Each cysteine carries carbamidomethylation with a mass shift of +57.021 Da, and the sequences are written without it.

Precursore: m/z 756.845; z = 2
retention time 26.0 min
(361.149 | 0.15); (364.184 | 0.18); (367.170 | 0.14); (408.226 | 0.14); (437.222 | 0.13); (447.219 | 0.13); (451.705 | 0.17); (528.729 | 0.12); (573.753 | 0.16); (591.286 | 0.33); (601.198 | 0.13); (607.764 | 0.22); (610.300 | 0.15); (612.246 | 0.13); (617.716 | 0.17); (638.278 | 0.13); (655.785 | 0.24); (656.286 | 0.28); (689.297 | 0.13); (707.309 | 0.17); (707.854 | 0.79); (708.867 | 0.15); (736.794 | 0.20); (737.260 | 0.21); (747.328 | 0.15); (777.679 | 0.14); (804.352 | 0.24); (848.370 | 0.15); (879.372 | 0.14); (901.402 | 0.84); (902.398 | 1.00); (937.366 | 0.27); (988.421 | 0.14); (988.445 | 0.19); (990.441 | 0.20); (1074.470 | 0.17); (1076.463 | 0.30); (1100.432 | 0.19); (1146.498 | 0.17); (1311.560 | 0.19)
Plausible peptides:
* VAELYSIHNS[Phospho]GDK - 0.85
Protein: Cytospin-A (SPECC1L, Q69YQ0) | Observed mass: 1511.675 Da | Stretches of unproven order: A2-L4, S6-I7, H8-K13
What each peak is: 707.309 (y12(2+)) | 707.854 (prec-H3PO4(2+)) | 737.260 (y6) | 937.366 (y8) | 1100.432 (y9)

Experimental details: The biological source of the sample is Homo sapiens. Cleaved with trypsin.